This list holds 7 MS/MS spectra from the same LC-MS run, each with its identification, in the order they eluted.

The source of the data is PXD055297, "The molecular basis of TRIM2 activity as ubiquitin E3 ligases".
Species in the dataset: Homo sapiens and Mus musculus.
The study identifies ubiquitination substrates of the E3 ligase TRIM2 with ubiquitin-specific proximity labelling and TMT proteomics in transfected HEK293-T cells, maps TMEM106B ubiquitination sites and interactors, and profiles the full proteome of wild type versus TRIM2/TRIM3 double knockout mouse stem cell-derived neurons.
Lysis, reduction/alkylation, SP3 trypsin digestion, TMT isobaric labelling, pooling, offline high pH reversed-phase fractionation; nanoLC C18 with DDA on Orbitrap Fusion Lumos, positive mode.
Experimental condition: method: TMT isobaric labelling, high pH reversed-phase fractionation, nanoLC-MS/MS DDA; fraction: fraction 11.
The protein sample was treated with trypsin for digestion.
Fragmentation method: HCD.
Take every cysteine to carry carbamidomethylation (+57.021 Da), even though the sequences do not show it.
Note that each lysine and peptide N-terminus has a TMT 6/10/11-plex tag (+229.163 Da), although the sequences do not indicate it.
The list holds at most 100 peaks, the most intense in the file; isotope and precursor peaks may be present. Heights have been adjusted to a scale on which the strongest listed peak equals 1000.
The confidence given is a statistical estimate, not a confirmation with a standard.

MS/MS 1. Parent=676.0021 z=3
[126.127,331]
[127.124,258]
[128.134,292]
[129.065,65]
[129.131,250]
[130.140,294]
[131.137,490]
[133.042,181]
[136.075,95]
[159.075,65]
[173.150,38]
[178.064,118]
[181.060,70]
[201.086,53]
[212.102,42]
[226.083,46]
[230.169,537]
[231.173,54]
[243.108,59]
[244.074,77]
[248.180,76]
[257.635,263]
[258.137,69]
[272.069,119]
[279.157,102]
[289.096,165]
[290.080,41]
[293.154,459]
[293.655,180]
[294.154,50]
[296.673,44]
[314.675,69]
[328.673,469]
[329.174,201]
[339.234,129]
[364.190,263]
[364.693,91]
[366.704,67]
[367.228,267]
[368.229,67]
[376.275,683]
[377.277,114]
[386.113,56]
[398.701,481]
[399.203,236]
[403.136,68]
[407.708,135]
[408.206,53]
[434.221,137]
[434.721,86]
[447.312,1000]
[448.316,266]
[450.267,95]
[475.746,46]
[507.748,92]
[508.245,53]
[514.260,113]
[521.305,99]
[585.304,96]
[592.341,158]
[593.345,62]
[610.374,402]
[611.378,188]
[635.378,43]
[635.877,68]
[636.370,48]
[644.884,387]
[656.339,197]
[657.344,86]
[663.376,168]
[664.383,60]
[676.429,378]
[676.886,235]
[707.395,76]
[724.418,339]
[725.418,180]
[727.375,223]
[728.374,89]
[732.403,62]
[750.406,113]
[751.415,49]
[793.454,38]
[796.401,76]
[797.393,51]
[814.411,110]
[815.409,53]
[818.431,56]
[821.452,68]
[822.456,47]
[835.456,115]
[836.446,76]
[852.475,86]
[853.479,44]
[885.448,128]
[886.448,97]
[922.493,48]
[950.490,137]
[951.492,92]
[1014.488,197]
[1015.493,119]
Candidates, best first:
1) HM(ox)AAASAECQNYAK, probability 99%
Chemical formula: C79[13C]8H138N22[15N]2O27S2
Share of listed intensity explained: 84%
Assigned peaks:
ion	m/z
y(1)	376.275
y(2)	447.312
y(3)	610.374
y(4)	724.418
y(5)	852.475
b(1)	367.228
b(2)	514.260
b(2)^2	257.635
b(3)	585.304
b(3)^2	293.154
b(4)	656.339
b(4)^2	328.673
b(5)	727.375
b(5)^2	364.190
b(6)	814.411
b(6)^2	407.708
b(7)	885.448
b(8)	1014.488
b(8)^2	507.748
y(4)-NH3	707.395
y(5)-NH3	835.456
b(2)-CH4SO	450.267
b(3)-CH4SO	521.305
b(4)-CH4SO	592.341
b(5)-CH4SO	663.376
b(6)-CH4SO	750.406
b(6)-H2O	796.401
b(6)-H2O^2	398.701
b(7)-H2O^2	434.221
b(8)-CH4SO	950.490
a(1)	339.234
internal-AS	159.075
internal-AE	201.086
internal-QN	243.108
internal-EC-H2O	272.069
internal-CQ	289.096
internal-EC	290.080
internal-CQN	403.136
C(cam) immonium	133.042
Y immonium	136.075
cleaved tag	230.169
tag reporter	126.127
tag reporter	127.124
tag reporter	128.134
tag reporter	129.131
tag reporter	130.140
tag reporter	131.137
cleaved tag iso1	231.173
b(2)^2 iso1	258.137
b(3)^2 iso1	293.655
b(3)^2 iso2	294.154
b(4)^2 iso1	329.174
b(5)^2 iso1	364.693
b(1) iso1	368.229
y(1) iso1	377.277
b(6)-H2O^2 iso1	399.203
b(6)^2 iso1	408.206
b(7)-H2O^2 iso1	434.721
y(2) iso1	448.316
b(8)^2 iso1	508.245
b(4)-CH4SO iso1	593.345
y(3) iso1	611.378
b(4) iso1	657.344
b(5)-CH4SO iso1	664.383
y(4) iso1	725.418
b(5) iso1	728.374
b(6)-CH4SO iso1	751.415
b(6) iso1	815.409
y(5) iso1	853.479
b(7) iso1	886.448
b(8)-CH4SO iso1	951.492
b(8) iso1	1015.493

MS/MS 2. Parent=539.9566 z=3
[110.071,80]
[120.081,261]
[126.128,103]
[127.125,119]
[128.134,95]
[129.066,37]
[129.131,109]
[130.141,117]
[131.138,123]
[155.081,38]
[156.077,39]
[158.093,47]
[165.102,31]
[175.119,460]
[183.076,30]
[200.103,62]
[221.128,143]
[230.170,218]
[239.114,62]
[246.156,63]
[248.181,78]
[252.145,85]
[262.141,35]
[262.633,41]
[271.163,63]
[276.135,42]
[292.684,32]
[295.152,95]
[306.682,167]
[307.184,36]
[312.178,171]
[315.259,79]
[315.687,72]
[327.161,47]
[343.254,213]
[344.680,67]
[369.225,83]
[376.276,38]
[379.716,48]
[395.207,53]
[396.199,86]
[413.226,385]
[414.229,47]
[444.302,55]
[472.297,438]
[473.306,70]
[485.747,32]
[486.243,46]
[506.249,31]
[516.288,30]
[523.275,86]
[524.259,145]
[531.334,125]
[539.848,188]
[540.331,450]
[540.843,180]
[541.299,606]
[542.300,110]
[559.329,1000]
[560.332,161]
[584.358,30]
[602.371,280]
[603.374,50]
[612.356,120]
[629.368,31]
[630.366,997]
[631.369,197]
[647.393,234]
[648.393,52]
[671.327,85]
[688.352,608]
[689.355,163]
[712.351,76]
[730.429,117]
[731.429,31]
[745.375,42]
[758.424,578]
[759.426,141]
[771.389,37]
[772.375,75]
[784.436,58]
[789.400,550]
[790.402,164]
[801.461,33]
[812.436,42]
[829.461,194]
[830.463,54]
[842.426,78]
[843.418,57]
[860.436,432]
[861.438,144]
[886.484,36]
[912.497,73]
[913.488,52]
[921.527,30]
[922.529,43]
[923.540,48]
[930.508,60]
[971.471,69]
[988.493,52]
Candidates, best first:
1) LESAQATFQTHR, probability 99%
Chemical formula: C67[13C]4H113N20[15N]O22
Share of listed intensity explained: 76%
Protein match: Arfaptin-2 (Arfip2, Q8K221)
Assigned peaks:
ion	m/z
y(1)	175.119
y(2)	312.178
y(3)	413.226
y(5)	688.352
y(5)^2	344.680
y(6)	789.400
y(6)^2	395.207
y(7)	860.436
y(8)	988.493
b(1)	343.254
b(2)	472.297
b(3)	559.329
b(4)	630.366
b(5)	758.424
b(6)	829.461
b(7)	930.508
y(1)-NH3	158.093
y(2)-NH3	295.152
y(3)-NH3	396.199
y(4)-H2O	523.275
y(4)-NH3	524.259
y(4)-H2O^2	262.141
y(4)-NH3^2	262.633
y(5)-NH3	671.327
y(6)-H2O	771.389
y(6)-NH3	772.375
y(7)-H2O	842.426
y(7)-NH3	843.418
y(8)-NH3	971.471
y(8)-H2O^2	485.747
y(8)-NH3^2	486.243
b(4)-H2O	612.356
b(6)-NH3	812.436
b(7)-H2O	912.497
b(7)-NH3	913.488
a(1)	315.259
a(2)	444.302
a(3)	531.334
a(4)	602.371
a(5)	730.429
a(6)	801.461
internal-AQ	200.103
internal-TH	239.114
internal-FQ	276.135
H immonium	110.071
F immonium	120.081
cleaved tag	230.170
tag reporter	126.128
tag reporter	127.125
tag reporter	128.134
tag reporter	129.131
tag reporter	130.141
tag reporter	131.138
y(3) iso1	414.229
b(3) iso1	560.332
a(4) iso1	603.374
b(4) iso1	631.369
y(5) iso1	689.355
a(5) iso1	731.429
b(5) iso1	759.426
y(6) iso1	790.402
b(6) iso1	830.463
y(7) iso1	861.438

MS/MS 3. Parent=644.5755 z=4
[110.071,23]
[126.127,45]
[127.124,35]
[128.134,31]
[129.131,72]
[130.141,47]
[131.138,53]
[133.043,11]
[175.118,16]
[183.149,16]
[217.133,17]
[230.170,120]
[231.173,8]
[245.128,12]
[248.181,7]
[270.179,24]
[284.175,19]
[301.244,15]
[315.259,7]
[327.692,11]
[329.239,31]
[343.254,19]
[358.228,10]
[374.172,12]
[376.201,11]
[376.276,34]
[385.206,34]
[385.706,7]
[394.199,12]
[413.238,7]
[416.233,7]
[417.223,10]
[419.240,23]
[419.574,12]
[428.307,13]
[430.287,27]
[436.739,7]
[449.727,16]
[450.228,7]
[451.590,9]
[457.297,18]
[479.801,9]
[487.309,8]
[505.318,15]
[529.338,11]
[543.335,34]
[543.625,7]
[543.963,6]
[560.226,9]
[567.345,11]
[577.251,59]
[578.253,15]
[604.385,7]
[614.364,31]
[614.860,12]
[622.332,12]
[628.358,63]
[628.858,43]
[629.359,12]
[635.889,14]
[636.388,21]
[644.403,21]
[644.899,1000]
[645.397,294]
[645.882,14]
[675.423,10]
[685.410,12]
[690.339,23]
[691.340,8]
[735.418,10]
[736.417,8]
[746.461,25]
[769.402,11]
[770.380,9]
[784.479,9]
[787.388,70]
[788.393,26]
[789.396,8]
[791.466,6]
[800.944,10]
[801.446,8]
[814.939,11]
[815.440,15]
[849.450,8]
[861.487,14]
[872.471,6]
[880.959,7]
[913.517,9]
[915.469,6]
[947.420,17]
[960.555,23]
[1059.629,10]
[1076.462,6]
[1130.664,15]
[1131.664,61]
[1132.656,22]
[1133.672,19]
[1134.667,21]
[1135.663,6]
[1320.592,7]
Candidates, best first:
1) LSHSDEKPFECPICNQR, probability 99%
Chemical formula: C104[13C]8H177N29[15N]2O34S2
Share of listed intensity explained: 35%
Assigned peaks:
ion	m/z
y(1)	175.118
y(3)	417.223
y(4)	577.251
y(5)	690.339
y(6)	787.388
y(6)^2	394.199
y(7)	947.420
y(8)	1076.462
y(10)	1320.592
b(1)	343.254
b(2)	430.287
b(3)	567.345
b(3)^2	284.175
b(4)^2	327.692
b(5)	769.402
b(5)^2	385.206
b(6)^2	449.727
b(7)^2	628.358
b(7)^3	419.240
b(8)^3	451.590
b(10)^2	814.939
b(10)^3	543.625
y(4)-NH3	560.226
b(5)-H2O^2	376.201
a(1)	315.259
internal-PFE	374.172
H immonium	110.071
C(cam) immonium	133.043
cleaved tag	230.170
tag reporter	126.127
tag reporter	127.124
tag reporter	128.134
tag reporter	129.131
tag reporter	130.141
tag reporter	131.138
cleaved tag iso1	231.173
b(5)^2 iso1	385.706
b(7)^3 iso1	419.574
b(6)^2 iso1	450.228
b(10)^3 iso1	543.963
y(4) iso1	578.253
b(7)^2 iso1	628.858
b(7)^2 iso2	629.359
y(5) iso1	691.340
y(6) iso1	788.393
y(6) iso2	789.396
b(10)^2 iso1	815.440

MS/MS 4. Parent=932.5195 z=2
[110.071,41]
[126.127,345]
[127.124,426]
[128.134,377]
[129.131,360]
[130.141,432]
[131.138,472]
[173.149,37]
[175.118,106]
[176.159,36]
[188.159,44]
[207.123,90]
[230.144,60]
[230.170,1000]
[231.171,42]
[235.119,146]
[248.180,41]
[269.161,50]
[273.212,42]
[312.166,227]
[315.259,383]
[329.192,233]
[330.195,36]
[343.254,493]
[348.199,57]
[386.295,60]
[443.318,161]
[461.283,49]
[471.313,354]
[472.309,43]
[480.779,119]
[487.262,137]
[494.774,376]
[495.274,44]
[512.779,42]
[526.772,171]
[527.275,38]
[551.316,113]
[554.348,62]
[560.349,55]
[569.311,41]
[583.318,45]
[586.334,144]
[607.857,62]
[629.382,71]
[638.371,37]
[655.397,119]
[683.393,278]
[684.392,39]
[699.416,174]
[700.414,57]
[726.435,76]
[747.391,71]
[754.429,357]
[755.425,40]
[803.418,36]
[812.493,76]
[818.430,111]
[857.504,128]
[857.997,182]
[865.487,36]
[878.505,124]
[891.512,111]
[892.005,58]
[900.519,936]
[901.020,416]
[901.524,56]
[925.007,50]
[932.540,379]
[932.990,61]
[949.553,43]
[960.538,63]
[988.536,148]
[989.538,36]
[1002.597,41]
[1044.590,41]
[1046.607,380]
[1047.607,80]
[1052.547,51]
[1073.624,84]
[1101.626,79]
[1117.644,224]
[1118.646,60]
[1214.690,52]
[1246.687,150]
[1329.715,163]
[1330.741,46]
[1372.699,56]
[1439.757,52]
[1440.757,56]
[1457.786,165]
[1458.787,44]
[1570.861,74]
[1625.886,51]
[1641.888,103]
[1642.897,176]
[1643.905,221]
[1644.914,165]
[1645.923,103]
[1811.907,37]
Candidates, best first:
1) LQM(ox)EAPHIIVGTPGR, probability 99%
Chemical formula: C79[13C]4H139N22[15N]O23S
Share of listed intensity explained: 69%
Assigned peaks:
ion	m/z
y(1)	175.118
y(3)	329.192
y(5)	487.262
y(6)	586.334
y(7)	699.416
y(8)	812.493
y(9)	949.553
y(10)	1046.607
y(11)	1117.644
y(12)	1246.687
b(1)	343.254
b(2)	471.313
b(4)	747.391
b(5)	818.430
b(7)	1052.547
b(7)^2	526.772
b(8)^2	583.318
y(3)-NH3	312.166
y(6)-NH3	569.311
y(14)-CH4SO	1457.786
b(3)-CH4SO	554.348
b(4)-CH4SO	683.393
b(5)-CH4SO	754.429
b(7)-CH4SO	988.536
b(8)-CH4SO	1101.626
a(1)	315.259
a(2)	443.318
precursor-CH4SO^2	900.519
internal-PHII	461.283
H immonium	110.071
cleaved tag	230.170
tag reporter	126.127
tag reporter	127.124
tag reporter	128.134
tag reporter	129.131
tag reporter	130.141
tag reporter	131.138
cleaved tag iso1	231.171
y(3) iso1	330.195
b(7)^2 iso1	527.275
b(4)-CH4SO iso1	684.392
y(7) iso1	700.414
b(5)-CH4SO iso1	755.425
precursor-CH4SO^2 iso1	901.020
precursor-CH4SO^2 iso2	901.524
b(7)-CH4SO iso1	989.538
y(10) iso1	1047.607
y(11) iso1	1118.646
y(14)-CH4SO iso1	1458.787

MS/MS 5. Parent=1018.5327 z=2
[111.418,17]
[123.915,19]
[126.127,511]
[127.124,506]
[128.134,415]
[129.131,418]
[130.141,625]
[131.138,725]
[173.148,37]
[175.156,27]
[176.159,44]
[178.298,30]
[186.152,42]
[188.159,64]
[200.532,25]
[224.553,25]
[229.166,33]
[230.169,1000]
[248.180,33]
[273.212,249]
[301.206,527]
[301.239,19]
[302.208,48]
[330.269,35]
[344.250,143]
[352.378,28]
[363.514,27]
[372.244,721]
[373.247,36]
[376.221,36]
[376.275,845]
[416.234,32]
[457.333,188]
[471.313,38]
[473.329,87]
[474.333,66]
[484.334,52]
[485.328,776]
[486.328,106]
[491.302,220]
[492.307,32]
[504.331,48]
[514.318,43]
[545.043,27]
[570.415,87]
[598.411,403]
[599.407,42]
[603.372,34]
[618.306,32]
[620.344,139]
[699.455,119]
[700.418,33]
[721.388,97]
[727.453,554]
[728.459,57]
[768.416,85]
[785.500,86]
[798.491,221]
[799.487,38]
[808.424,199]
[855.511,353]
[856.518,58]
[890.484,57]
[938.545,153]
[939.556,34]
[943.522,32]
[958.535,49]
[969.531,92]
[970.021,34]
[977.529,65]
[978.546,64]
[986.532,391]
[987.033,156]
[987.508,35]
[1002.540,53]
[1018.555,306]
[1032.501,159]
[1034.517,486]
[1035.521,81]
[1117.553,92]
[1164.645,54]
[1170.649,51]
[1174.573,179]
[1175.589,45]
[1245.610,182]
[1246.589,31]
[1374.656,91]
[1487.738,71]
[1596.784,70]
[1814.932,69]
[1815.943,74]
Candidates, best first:
1) AALLEAGM(ox)PESTEDK, probability 99%
Chemical formula: C81[13C]8H148N18[15N]2O31S
Share of listed intensity explained: 84%
Protein match: (E3-independent) E2 ubiquitin-conjugating enzyme UBE2O (Ube2o, Q6ZPJ3)
Assigned peaks:
ion	m/z
y(1)	376.275
y(2)	491.302
y(3)	620.344
y(4)	721.388
y(5)	808.424
y(7)	1034.517
b(1)	301.206
b(2)	372.244
b(3)	485.328
b(4)	598.411
b(5)	727.453
b(6)	798.491
b(7)	855.511
b(8)	1002.540
y(8)-CH4SO	1117.553
y(9)-CH4SO	1174.573
y(10)-CH4SO	1245.610
y(11)-CH4SO	1374.656
y(12)-CH4SO	1487.738
b(8)-CH4SO	938.545
b(10)-CH4SO	1164.645
b(14)-CH4SO	1596.784
a(1)	273.212
a(2)	344.250
a(3)	457.333
a(4)	570.415
a(5)	699.455
precursor-CH4SO^2	986.532
cleaved tag	230.169
tag reporter	126.127
tag reporter	127.124
tag reporter	128.134
tag reporter	129.131
tag reporter	130.141
tag reporter	131.138
b(1) iso1	302.208
b(2) iso1	373.247
b(3) iso1	486.328
y(2) iso1	492.307
b(5) iso1	728.459
b(6) iso1	799.487
b(7) iso1	856.518
b(8)-CH4SO iso1	939.556
precursor-CH4SO^2 iso1	987.033
y(7) iso1	1035.521

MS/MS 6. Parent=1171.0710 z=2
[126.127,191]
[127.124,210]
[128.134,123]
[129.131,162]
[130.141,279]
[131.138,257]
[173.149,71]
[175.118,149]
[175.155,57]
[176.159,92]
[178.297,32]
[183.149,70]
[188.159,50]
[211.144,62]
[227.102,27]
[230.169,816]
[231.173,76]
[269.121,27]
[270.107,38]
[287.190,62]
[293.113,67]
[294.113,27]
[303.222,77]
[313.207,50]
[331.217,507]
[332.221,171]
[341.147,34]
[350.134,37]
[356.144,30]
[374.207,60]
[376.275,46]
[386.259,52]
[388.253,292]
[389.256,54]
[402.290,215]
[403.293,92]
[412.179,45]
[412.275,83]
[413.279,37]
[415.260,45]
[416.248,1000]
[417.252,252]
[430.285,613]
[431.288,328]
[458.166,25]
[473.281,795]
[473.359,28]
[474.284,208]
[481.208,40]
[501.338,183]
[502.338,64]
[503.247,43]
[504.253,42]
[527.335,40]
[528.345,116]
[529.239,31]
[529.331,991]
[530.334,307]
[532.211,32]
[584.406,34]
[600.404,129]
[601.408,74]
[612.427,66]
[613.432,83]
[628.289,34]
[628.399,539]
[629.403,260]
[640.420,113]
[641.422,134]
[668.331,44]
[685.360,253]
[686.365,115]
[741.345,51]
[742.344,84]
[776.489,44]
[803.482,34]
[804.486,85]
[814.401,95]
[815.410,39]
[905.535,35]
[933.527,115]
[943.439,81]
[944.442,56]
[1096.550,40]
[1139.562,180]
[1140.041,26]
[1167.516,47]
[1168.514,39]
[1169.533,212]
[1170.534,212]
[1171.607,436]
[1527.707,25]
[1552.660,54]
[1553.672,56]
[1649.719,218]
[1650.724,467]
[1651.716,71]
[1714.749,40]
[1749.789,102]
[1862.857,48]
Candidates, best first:
1) WIVPGGGM(ox)EPEEEPDGAAVR, probability 90%
Chemical formula: C99[13C]4H158N25[15N]O34S
Share of listed intensity explained: 56%
Protein match: Diphosphoinositol polyphosphate phosphohydrolase 3-alpha (Nudt10, P0C027)
Assigned peaks:
ion	m/z
y(1)	175.118
y(5)	473.281
y(7)	685.360
y(8)	814.401
y(9)	943.439
b(1)	416.248
b(2)	529.331
b(3)	628.399
y(7)-NH3	668.331
a(1)	388.253
a(2)	501.338
a(3)	600.404
internal-EP	227.102
internal-PGGG	269.121
internal-PDG	270.107
internal-PDGA	341.147
internal-EPE	356.144
internal-PDGAA	412.179
cleaved tag	230.169
tag reporter	126.127
tag reporter	127.124
tag reporter	128.134
tag reporter	129.131
tag reporter	130.141
tag reporter	131.138
cleaved tag iso1	231.173
a(1) iso1	389.256
b(1) iso1	417.252
y(5) iso1	474.284
a(2) iso1	502.338
b(2) iso1	530.334
a(3) iso1	601.408
b(3) iso1	629.403
y(7) iso1	686.365
y(8) iso1	815.410
y(9) iso1	944.442

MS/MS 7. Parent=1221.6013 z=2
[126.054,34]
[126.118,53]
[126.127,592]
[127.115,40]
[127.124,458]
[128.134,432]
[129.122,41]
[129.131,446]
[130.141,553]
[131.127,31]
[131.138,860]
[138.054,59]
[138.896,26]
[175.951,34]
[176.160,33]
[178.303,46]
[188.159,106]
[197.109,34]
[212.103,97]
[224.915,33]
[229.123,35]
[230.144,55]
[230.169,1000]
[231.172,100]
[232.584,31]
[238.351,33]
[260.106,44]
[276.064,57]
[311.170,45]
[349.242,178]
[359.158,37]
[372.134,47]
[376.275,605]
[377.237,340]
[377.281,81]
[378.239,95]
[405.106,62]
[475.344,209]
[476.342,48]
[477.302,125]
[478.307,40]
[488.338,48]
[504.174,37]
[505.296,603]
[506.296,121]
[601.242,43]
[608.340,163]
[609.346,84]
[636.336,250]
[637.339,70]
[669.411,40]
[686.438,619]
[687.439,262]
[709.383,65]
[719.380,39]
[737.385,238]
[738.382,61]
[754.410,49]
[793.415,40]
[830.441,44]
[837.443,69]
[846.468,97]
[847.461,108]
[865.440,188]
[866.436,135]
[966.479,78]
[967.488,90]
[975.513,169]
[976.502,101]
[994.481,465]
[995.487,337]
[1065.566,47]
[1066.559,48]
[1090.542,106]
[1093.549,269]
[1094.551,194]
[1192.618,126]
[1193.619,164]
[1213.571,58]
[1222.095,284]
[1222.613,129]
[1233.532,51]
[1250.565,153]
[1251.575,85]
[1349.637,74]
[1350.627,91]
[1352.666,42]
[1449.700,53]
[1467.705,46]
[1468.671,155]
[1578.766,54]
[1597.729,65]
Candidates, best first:
1) FQMTQEVVCDECPNVK, probability 99%
Chemical formula: C98[13C]8H170N24[15N]2O33S3
Share of listed intensity explained: 84%
Assigned peaks:
ion	m/z
y(1)	376.275
y(2)	475.344
y(4)	686.438
y(5)	846.468
y(6)	975.513
y(7)	1090.542
y(8)	1250.565
y(9)	1349.637
b(1)	377.237
b(2)	505.296
b(3)	636.336
b(4)	737.385
b(5)	865.440
b(6)	994.481
b(7)	1093.549
b(8)	1192.618
b(9)	1352.666
y(4)-NH3	669.411
y(8)-NH3	1233.532
b(4)-H2O	719.380
a(1)	349.242
a(2)	477.302
a(3)	608.340
a(4)	709.383
a(5)	837.443
internal-PN	212.103
internal-QM	260.106
internal-CD	276.064
internal-PNV	311.170
internal-TQE	359.158
internal-CPN	372.134
internal-CDE	405.106
internal-VCDE	504.174
cleaved tag	230.169
tag reporter	126.118
tag reporter	126.127
tag reporter	127.124
tag reporter	128.134
tag reporter	129.131
tag reporter	130.141
tag reporter	131.138
cleaved tag iso1	231.172
y(1) iso1	377.281
b(1) iso1	378.239
a(2) iso1	478.307
b(2) iso1	506.296
a(3) iso1	609.346
b(3) iso1	637.339
y(4) iso1	687.439
b(4) iso1	738.382
b(5) iso1	866.436
b(6) iso1	995.487
b(7) iso1	1094.551
b(8) iso1	1193.619
y(8) iso1	1251.575